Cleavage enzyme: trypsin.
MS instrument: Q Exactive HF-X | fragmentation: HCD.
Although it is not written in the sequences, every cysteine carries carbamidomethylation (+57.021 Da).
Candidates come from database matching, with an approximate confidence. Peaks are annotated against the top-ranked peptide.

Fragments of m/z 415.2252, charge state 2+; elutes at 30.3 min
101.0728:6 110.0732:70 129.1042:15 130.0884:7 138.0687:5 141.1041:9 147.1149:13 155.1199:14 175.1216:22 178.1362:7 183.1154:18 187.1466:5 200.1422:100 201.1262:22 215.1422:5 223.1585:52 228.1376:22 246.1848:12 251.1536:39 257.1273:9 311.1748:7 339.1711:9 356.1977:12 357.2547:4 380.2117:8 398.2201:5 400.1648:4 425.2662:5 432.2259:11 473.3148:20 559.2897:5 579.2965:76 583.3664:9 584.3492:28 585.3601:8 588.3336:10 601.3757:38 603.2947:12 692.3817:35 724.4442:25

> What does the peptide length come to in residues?
Peptide length = 7 residues.

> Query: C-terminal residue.
Residue: arginine (R).

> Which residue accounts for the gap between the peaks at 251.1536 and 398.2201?
Subtraction gives 147.0665, which matches the residue mass of phenylalanine (F) (147.0684).

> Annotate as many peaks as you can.
175.1216,y_1
432.2259,y_4
579.2965,y_5
692.3817,y_6
251.1536,b_2
398.2201,b_3
380.2117,b_3-H2O
223.1585,a_2
110.0732,immonium H

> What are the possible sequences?
HLFGAER - 0.98

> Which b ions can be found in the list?
b2 and b3.

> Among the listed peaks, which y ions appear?
y1, y4, y5 and y6.